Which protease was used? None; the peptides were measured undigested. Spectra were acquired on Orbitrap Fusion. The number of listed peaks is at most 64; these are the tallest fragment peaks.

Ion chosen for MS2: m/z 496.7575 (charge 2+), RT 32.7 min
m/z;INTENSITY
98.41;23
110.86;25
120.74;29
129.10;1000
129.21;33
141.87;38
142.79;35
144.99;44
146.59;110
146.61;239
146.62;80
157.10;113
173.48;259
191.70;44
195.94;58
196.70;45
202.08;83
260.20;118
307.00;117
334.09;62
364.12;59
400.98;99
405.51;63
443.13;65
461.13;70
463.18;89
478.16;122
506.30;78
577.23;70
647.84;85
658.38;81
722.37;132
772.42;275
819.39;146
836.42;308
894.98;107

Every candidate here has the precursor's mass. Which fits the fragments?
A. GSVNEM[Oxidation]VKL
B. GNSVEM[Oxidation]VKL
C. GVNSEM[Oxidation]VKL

GVNSEM[Oxidation]VKL (C). b and y ions matched to peaks: 2 for A, 2 for B and 5 for C.

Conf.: 99%
Assigned peaks:
| m/z | ion |
|---|---|
| 129.10 | a2 |
| 157.10 | b2 |
| 202.08 | int. NS |
| 260.20 | y2 |
| 364.12 | int. SEM[Oxidation] |
| 463.18 | int. SEM[Oxidation]V |
| 478.16 | int. NSEM[Oxidation] |
| 506.30 | y4 |
| 658.38 | y6-CH4SO |
| 722.37 | y6 |
| 772.42 | y7-CH4SO |
| 819.39 | y7-NH3 |
| 836.42 | y7 |